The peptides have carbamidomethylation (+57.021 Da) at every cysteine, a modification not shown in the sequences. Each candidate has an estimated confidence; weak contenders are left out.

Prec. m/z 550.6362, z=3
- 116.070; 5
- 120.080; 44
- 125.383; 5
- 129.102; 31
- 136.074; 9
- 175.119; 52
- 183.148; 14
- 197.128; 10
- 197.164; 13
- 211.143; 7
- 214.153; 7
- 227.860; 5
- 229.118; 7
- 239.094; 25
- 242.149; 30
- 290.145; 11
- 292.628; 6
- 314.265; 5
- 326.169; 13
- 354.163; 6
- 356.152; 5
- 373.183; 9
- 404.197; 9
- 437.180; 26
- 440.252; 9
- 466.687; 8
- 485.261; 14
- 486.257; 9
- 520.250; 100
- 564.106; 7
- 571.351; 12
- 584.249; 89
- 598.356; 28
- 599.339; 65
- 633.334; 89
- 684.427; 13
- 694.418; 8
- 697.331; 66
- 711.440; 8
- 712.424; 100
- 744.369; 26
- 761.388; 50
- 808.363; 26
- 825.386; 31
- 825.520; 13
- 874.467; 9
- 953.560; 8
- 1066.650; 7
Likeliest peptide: KVQ(deam)EILLQIFM(ox)DR
How sure: high
Close rivals: none in contention
Mods: deamidation on Q3 and oxidation on M11
Molecular formula: C74H124N18O22S
Calculated mass: 1648.8858 Da
Error: +0.6 ppm
Bond coverage: 9 of 12
Residues the ladder does not order: K1-E4
Interpreted peaks:
175.119,y1
290.145,y2
437.180,y3
584.249,y4
292.628,y4++
697.331,y5
825.386,y6
486.257,b4
599.339,b5
712.424,b6
953.560,b8
1066.650,b9
373.183,y3-CH4SO
520.250,y4-CH4SO
633.334,y5-CH4SO
761.388,y6-CH4SO
808.363,y6-NH3
404.197,y6-H2O++
874.467,y7-CH4SO
211.143,b2-NH3
694.418,b6-H2O
598.356,b10-H2O++
571.351,a5
684.427,a6
214.153,internal LQ-CO
229.118,internal VQ(deam)
242.149,internal LQ
485.261,internal Q(deam)EIL
120.080,imm. F

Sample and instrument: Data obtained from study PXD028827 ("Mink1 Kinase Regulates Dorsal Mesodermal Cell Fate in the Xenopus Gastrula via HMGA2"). Sampled organism(s): Xenopus tropicalis. Experimental condition: material: whole embryo lysate, soluble fraction; genotype: wild type; treatment: uninjected control; time: stage 11.5. Instrument for these spectra: LTQ Orbitrap Elite.